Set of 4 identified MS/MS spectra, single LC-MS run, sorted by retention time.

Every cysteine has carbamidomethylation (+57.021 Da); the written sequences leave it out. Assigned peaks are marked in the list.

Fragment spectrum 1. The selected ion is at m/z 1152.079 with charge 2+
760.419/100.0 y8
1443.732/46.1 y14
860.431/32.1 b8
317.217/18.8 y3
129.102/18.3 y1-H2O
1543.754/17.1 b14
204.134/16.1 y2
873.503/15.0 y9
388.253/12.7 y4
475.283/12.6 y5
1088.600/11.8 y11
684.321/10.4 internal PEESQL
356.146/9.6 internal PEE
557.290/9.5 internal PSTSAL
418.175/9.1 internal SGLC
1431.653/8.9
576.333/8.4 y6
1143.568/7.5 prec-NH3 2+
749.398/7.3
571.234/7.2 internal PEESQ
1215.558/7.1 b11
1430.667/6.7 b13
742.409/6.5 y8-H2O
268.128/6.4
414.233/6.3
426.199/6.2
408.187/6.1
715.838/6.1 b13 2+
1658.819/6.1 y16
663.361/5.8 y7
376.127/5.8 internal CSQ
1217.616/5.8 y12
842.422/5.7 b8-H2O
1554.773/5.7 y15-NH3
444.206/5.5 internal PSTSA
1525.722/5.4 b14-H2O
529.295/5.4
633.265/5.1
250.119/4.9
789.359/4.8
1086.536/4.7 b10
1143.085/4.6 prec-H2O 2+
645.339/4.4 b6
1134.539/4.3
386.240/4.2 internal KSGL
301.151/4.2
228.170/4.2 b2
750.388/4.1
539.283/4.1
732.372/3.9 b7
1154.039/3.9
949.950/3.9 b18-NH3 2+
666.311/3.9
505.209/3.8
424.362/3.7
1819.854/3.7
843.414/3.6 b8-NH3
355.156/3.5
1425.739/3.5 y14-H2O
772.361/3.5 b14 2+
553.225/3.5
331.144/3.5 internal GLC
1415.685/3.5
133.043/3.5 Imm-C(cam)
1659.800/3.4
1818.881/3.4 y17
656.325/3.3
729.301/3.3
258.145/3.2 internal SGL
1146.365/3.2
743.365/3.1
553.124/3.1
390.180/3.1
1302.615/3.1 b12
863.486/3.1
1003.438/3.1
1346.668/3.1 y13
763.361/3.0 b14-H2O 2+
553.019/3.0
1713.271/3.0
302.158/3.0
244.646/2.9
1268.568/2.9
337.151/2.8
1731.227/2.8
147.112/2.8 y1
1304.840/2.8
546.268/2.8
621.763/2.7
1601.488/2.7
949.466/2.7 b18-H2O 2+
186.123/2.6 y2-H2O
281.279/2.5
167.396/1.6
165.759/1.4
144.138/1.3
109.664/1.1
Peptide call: VKSGLCSQPEESQLPSTSALGK [0.99]

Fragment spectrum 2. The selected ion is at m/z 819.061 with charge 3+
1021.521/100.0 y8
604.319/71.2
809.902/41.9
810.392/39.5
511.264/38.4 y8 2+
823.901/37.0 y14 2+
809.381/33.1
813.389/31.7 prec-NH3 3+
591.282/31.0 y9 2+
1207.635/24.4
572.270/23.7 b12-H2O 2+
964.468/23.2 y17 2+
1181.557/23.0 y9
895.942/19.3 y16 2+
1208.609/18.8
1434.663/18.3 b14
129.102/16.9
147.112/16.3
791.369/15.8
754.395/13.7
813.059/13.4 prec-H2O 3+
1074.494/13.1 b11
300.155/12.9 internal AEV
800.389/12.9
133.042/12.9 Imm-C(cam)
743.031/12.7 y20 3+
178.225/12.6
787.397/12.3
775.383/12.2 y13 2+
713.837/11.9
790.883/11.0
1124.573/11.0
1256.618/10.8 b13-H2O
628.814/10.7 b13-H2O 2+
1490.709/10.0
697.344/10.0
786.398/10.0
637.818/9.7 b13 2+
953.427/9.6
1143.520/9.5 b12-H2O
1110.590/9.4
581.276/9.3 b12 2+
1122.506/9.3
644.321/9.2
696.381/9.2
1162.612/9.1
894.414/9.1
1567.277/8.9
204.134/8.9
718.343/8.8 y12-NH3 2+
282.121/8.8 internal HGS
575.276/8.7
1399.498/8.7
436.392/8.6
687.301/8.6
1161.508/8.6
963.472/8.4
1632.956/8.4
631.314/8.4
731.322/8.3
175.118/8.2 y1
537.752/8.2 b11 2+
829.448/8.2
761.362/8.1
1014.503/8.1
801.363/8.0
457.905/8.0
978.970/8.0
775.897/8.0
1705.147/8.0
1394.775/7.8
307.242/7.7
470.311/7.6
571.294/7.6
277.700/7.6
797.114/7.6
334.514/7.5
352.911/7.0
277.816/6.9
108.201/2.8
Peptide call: MPAEVHGSPPASLCPCQSVKFR [0.90]

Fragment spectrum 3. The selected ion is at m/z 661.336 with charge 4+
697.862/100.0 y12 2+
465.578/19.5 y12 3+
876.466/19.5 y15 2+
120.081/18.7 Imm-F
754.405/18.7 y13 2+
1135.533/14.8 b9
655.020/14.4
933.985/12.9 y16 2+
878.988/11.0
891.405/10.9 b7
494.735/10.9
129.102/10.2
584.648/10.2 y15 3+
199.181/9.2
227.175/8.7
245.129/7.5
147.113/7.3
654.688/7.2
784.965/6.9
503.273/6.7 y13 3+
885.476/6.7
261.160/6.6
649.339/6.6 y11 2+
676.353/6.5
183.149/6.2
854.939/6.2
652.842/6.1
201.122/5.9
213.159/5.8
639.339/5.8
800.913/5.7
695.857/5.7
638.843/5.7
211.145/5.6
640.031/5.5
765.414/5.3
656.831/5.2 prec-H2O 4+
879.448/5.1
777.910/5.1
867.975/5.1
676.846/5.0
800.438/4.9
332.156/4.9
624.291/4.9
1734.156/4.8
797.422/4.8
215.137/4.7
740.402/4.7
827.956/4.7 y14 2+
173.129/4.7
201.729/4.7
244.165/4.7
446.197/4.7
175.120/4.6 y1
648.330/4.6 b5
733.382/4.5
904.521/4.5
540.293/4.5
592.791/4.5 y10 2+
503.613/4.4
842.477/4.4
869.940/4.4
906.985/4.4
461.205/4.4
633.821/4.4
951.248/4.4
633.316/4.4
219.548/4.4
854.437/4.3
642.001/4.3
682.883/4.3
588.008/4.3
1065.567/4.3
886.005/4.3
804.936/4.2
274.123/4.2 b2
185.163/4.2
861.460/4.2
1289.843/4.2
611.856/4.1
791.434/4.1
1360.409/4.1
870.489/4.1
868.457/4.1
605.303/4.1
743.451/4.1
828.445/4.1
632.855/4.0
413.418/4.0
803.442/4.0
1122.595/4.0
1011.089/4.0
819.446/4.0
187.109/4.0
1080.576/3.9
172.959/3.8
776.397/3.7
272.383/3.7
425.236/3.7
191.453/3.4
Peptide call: LCLNFQDPFLPLVDAHGIEKCR [0.90]

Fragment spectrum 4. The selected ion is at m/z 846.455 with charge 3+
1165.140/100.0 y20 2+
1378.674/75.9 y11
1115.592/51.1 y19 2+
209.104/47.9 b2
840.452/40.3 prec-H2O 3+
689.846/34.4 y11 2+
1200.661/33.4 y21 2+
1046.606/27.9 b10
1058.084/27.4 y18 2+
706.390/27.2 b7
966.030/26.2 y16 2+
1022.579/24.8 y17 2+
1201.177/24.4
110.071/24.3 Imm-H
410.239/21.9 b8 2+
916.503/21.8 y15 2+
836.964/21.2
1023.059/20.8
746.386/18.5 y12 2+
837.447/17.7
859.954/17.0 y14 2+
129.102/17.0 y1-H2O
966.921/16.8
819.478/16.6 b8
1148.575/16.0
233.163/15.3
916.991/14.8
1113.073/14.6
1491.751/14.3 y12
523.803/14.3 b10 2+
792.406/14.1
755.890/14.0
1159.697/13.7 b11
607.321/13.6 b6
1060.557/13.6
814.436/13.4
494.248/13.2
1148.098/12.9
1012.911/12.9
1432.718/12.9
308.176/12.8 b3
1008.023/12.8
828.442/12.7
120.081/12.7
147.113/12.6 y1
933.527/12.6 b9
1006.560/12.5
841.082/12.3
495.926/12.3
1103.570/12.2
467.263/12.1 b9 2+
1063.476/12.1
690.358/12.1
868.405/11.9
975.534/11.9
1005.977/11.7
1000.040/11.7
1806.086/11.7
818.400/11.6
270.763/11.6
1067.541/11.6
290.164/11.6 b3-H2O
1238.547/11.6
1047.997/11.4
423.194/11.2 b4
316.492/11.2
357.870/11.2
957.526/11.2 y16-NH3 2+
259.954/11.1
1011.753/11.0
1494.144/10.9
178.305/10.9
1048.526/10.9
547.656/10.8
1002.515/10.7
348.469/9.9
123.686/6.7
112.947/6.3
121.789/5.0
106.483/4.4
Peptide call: HAVDALVLNILPEVLERQCGYK [0.99]

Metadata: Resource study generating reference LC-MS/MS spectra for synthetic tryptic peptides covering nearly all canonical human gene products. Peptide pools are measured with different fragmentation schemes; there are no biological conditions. Note that fragmentation was by HCD. Sample: chemically synthesised peptides.